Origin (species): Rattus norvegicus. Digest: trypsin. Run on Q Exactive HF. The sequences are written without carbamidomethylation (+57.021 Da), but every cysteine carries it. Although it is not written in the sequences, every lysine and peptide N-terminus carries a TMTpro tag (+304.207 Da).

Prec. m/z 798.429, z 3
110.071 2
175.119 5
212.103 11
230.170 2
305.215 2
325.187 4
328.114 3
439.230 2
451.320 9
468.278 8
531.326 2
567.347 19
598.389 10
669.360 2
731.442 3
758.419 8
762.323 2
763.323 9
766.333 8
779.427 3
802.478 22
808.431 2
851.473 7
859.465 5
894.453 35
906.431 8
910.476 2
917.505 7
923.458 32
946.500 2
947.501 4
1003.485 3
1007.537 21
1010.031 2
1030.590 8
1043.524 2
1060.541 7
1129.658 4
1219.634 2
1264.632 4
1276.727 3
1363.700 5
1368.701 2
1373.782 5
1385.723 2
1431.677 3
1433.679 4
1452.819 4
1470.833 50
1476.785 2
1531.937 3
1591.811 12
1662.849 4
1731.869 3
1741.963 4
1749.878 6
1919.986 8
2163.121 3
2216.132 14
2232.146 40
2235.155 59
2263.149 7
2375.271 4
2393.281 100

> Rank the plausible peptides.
{"SMERDPPFVLDASLGVISR": "very high"}

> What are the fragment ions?
175.119 (y1 +R) | 531.326 (y5) | 731.442 (y7 +SL) | 802.478 (y8 +A) | 917.505 (y9 +D) | 1030.590 (y10 +L) | 1129.658 (y11 +V) | 1276.727 (y12 +F) | 1373.782 (y13 +P) | 1470.833 (y14 +P) | 1741.963 (y16 +RD) | 808.431 (b4) | 923.458 (b5 +D) | 1264.632 (b8 +PPF) | 1363.700 (b9 +V) | 1476.785 (b10 +L) | 1591.811 (b11 +D) | 1662.849 (b12 +A) | 1749.878 (b13 +S) | 1919.986 (b15 +LG) | 1010.031 (b16(2+) +V) | 1452.819 (y14-H2O) | 906.431 (b5-NH3) | 1003.485 (b6-NH3) | 1731.869 (b13-H2O) | 2393.281 (precursor) | 669.360 (int(PPFVLD)) | 305.215 (cleaved tag)

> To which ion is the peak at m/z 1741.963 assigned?
Identity of m/z 1741.963: y16 - the last 16 residues (RDPPFVLDASLGVISR), charge 1+.

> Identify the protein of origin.
Phosphatidylinositol-3,5-bisphosphate 3-phosphatase MTMR2 (Mtmr2, A6JN73), residues 116 to 134.

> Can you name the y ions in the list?
y1, y5, y7, y8, y9, y10, y11, y12, y13, y14 and y16.